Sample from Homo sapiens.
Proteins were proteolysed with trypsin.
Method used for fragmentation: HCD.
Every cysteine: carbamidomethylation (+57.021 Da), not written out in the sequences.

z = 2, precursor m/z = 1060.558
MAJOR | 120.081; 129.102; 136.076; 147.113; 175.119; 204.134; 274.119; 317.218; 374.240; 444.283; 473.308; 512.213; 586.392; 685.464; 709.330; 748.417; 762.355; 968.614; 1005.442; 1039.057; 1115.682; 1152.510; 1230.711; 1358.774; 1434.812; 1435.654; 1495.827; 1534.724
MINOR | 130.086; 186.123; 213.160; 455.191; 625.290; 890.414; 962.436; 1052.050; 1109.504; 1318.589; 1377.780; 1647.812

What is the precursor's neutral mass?
2119.101 Da, where the mass equals 2 times (m/z − 1.00728).

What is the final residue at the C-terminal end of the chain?
Lysine (K).

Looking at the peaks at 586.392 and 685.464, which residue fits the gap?
Subtraction gives 99.072, which matches the residue mass of valine (V) (99.068).

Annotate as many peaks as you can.
147.11,y1
204.13,y2
317.22,y3
374.24,y4
473.31,y5
586.39,y6
685.46,y7
968.61,y10
1115.68,y11
1230.71,y12
1358.77,y13
1495.83,y14
748.42,y14^2+
455.19,b3
512.21,b4
762.36,b6
890.41,b7
1005.44,b8
1152.51,b9
1435.65,b12
1534.72,b13
1647.81,b14
129.10,y1-18
130.09,y1-17
186.12,y2-18
274.12,b2-18
1318.59,b11-18
709.33,b12-18^2+
1052.05,precursor-17^2+
213.16,int. VL
120.08,imm. F
136.08,imm. Y

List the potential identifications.
[+43.0058]-TFYGLHQDFPSVVLVGLGK
ID confidence: 99%
Runners-up: n/a

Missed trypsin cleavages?
No missed sites.

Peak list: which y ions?
y1, y2, y3, y4, y5, y6, y7, y10, y11, y12, y13 and y14.